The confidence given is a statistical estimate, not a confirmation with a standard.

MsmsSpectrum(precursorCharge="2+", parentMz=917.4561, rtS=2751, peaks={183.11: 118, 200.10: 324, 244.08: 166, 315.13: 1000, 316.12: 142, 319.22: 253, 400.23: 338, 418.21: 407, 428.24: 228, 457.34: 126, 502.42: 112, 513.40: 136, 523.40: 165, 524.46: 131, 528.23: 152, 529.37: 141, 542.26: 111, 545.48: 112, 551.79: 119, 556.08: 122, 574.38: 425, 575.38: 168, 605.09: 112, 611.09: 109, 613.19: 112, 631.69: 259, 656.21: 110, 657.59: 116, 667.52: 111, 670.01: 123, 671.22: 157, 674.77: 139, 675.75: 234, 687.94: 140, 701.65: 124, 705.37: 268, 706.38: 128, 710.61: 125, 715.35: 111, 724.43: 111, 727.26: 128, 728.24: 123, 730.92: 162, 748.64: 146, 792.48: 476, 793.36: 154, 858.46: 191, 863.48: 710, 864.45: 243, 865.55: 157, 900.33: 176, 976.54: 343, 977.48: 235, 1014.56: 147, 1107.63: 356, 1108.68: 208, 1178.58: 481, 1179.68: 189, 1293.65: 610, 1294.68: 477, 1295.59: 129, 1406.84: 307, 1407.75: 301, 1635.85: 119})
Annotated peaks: b2-NH3 (183.11), b2 (200.10), y2-H2O (244.08), b3 (315.13), y3 (319.22), a4 or y4-H2O (400.23), y4 (418.21), b4 (428.24), a5 (513.40), b5-H2O (523.40), y11-H2O++ (545.48), y6 (574.38), y6 13C (575.38), b6 (656.21), y7 (705.37), y7 13C (706.38), b7 (727.26), y8 (792.48), y8 13C (793.36), b8 (858.46), y9 (863.48), y9 13C (864.45), y10 (976.54), y10 13C (977.48), a10 (1014.56), y11 (1107.63), y11 13C (1108.68), y12 (1178.58), y12 13C (1179.68), y13 (1293.65), y13 13C (1294.68), y14 (1406.84), y14 13C (1407.75)
Peptide: AQDILDAMIASMGVVGDK (confidence 99%)
Modified residues: none
Chemical formula: C77H132N20O27S2
Precursor error: -1.9 ppm
Matched intensity: 70%
Backbone bonds with an ion: 13 of 17
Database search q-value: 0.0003
Measured neutral mass: 1832.898 Da
Residues whose order the peaks leave open: A1-Q2, G13-V14, G16-K18

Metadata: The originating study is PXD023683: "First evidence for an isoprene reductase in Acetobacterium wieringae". Conditions of this sample: organism: enrichment culture (Acetobacterium wieringae and Comamonas sp.); material: cells; medium: H2/bicarbonate minimal medium; treatment: isoprene; time: 10 days. Protease: trypsin. Mass spectrometer: Orbitrap Fusion Lumos. Fragmentation method: HCD. Fragment m/z values are accurate only to about 0.5.